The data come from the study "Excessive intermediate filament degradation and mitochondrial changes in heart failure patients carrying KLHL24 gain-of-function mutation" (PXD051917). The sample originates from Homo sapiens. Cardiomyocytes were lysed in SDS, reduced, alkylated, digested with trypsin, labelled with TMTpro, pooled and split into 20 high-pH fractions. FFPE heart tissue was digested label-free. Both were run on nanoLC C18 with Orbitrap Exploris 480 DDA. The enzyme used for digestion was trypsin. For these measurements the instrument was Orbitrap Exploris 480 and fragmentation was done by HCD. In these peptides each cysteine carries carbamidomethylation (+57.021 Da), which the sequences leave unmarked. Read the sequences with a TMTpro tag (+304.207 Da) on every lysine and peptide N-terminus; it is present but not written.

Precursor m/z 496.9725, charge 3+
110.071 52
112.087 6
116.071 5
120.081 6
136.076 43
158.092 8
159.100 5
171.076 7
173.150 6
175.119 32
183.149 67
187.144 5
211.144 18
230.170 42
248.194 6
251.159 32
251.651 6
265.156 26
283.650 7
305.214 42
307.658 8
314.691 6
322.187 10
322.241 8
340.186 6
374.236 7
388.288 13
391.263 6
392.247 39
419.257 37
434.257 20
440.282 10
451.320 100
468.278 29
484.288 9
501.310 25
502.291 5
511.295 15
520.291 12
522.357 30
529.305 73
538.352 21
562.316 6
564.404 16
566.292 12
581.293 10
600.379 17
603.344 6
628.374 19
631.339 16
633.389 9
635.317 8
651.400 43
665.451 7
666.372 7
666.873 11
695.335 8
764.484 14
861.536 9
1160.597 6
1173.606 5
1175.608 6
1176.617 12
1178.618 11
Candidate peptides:
* SHVPIEAK 99%
Mods: only the fixed ones | Molecular formula: C55[13C]14H115N13[15N]4O18 | Monoisotopic mass: 1487.8957 Da | Precursor mass error: -0.0 ppm | Intensity explained: 53% | Backbone bonds with an ion: 7 of 7 | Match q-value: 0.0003 | Order not shown by the fragments: none
Fragment matches: 110.071 [H immonium], 183.149 [int PI-CO], 211.144 [int PI], 265.156 [b2 2+], 305.214 [tag ion], 314.691 [b3 2+], 340.186 [int PIE], 374.236 [y4-NH3 2+], 392.247 [b1], 451.320 [y1], 501.310 [a2], 511.295 [b2-H2O], 522.357 [y2], 529.305 [b2], 600.379 [a3], 628.374 [b3], 633.389 [y3-H2O], 651.400 [y3], 764.484 [y4], 861.536 [y5]